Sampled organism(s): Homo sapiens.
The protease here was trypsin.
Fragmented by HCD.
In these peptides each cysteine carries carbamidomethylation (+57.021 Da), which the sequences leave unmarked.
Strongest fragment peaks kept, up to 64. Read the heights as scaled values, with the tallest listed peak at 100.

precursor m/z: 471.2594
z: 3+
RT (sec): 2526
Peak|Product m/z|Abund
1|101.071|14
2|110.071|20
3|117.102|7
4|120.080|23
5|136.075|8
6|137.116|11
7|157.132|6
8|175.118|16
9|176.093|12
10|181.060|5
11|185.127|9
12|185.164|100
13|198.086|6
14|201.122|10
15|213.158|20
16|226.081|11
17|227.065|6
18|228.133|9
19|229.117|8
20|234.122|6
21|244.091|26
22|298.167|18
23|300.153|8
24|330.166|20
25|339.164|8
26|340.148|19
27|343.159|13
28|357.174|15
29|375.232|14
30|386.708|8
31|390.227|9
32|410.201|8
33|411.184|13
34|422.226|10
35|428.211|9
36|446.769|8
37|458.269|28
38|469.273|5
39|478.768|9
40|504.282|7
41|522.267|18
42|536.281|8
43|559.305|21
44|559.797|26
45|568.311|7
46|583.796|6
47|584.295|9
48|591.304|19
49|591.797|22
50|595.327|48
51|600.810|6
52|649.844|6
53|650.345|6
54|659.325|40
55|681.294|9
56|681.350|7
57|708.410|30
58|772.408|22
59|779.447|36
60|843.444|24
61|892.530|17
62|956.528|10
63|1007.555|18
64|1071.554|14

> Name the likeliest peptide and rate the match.
IVQDLALHM(ox)SLR [99%]

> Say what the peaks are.
101.071	imm Q
110.071	imm H
157.132	int LA-CO
175.118	y1
185.127	int LA
185.164	a2
201.122	int SL
213.158	b2
228.133	int VQ
229.117	int DL
244.091	int QD
298.167	y5-CH4SO²⁺
300.153	int DLA
330.166	y5²⁺
343.159	int VQD
357.174	int QDL
375.232	y3
386.708	y6²⁺
390.227	y7-CH4SO²⁺
422.226	y7²⁺
428.211	int QDLA
446.769	y8-CH4SO²⁺
458.269	y4-CH4SO
478.768	y8²⁺
504.282	y9-CH4SO²⁺
522.267	y4
536.281	y9²⁺
591.304	y10-H2O²⁺
591.797	y10-NH3²⁺
595.327	y5-CH4SO
649.844	y11²⁺
650.345	y11²⁺ 13C
659.325	y5
708.410	y6-CH4SO
772.408	y6
779.447	y7-CH4SO
843.444	y7
892.530	y8-CH4SO
956.528	y8
1007.555	y9-CH4SO
1071.554	y9

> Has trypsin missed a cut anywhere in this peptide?
Missed sites: 0.

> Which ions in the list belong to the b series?
b2.

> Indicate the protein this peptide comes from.
Replication factor C subunit 1 (RFC1, P35251), residues 975 to 986.

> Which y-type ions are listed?
y1, y3, y4, y5, y6, y7, y8, y9 and y11.